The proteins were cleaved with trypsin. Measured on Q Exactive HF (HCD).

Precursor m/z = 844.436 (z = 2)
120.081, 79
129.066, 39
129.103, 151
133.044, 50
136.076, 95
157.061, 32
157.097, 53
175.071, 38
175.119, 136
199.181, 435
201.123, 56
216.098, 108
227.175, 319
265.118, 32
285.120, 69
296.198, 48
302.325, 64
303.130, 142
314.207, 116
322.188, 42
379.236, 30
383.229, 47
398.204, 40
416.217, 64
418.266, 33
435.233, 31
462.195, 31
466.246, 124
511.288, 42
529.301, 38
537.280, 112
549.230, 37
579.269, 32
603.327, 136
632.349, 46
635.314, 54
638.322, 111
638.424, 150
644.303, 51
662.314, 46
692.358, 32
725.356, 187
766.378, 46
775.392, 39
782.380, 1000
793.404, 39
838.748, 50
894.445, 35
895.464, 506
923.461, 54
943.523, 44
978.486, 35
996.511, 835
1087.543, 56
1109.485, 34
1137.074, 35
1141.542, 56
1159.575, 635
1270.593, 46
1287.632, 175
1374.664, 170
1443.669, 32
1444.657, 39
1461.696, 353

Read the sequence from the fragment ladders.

For the precursor at m/z 844.436 in charge state 2+, the neutral mass is 1686.857 Da.

The y series is read from the C-terminus and starts from water plus a proton (19.018):
y1 175.119: +156.101 = R
y2 322.188: +147.069 = F
y4 466.246: +144.058 = a gap, perhaps G + S
y5 537.280: +71.034 = A
y6 638.322: +101.042 = T
y7 725.356: +87.034 = S
y8 782.380: +57.024 = G
y9 895.464: +113.084 = L/I
y10 996.511: +101.047 = T
y11 1159.575: +163.064 = Y
y12 1287.632: +128.057 = Q
y13 1374.664: +87.032 = S
y14 1461.696: +87.032 = S
MH+ minus the last y ion: 226.17 = a mass that would fit L/I + L/I

b series, reading in from the N-terminus, initial value a proton (1.007):
b2 227.175: +226.168 = a mass that would fit L/I + L/I
b3 314.207: +87.032 = S
b5 529.301: +215.094 = a gap, perhaps N + T, or Q + S
b6 692.358: +163.057 = Y
b7 793.404: +101.046 = T

The steps fix <226.168>SSQYTLGSTA<144.058>FR, where a mass stands for residues that they leave open. Any L could be I.

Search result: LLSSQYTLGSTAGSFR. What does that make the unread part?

LL weighs 226.168, for the gap of 226.168.
GS weighs 144.053, for the gap of 144.058.
Peptide mass: 1686.858 Da (calculated).

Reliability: 99%
Fragment assignments: 120.081 is immonium F, 129.066 is internal-AG, 136.076 is immonium Y, 157.061 is internal-SS-H2O, 175.071 is internal-SS, 175.119 is y1, 199.181 is a2, 201.123 is internal-LS, 216.098 is internal-SQ, 227.175 is b2, 265.118 is internal-YT, 285.120 is internal-SSQ-H2O, 296.198 is b3-H2O, 303.130 is internal-SSQ, 314.207 is b3, 322.188 is y2, 383.229 is b4-H2O, 416.217 is internal-LSSQ, 466.246 is y4, 511.288 is b5-H2O, 529.301 is b5, 537.280 is y5, 635.314 is y12-H2O++, 638.322 is y6, 692.358 is b6, 725.356 is y7, 775.392 is b7-H2O, 782.380 is y8, 793.404 is b7, 895.464 is y9, 996.511 is y10, 1159.575 is y11, 1287.632 is y12, 1374.664 is y13, 1444.657 is y14-NH3, 1461.696 is y14